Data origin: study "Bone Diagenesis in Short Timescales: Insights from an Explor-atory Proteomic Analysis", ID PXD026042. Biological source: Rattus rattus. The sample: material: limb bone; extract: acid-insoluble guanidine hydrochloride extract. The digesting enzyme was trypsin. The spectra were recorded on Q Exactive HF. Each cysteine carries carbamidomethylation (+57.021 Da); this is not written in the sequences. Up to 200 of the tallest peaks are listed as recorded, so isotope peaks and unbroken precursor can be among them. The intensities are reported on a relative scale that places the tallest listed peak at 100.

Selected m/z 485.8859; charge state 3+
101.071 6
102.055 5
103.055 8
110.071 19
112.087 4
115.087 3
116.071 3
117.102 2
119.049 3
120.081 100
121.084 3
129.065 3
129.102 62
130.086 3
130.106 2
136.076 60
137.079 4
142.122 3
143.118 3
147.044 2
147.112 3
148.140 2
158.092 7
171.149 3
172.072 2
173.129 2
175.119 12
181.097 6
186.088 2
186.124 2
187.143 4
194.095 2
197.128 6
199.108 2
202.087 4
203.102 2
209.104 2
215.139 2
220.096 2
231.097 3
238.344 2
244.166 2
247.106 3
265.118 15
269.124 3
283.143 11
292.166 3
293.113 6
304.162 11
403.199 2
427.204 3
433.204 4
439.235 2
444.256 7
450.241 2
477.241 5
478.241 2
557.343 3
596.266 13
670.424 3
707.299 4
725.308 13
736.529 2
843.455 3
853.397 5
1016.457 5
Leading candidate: FYEYKEYEER
Est. probability: 0.99
Could also be: none
Modifications: none
Theoretical neutral mass: 1454.6354 Da
Error: +0.3 ppm
Share of listed intensity explained: 57%
Measured neutral mass: 1454.636 Da
Fragment matches: y1 175.119; y2 304.162; y3 433.204; y4 596.266; y5 725.308; y6 853.397; y6^2 427.204; y7 1016.457; y1-NH3 158.092; y5-H2O 707.299; a2 283.143; int YE-CO 265.118; int YK 292.166; int YE 293.113; immonium E 102.055; immonium R-NH3 112.087; immonium F 120.081; immonium Y 136.076; immonium F iso1 121.084; immonium Y iso1 137.079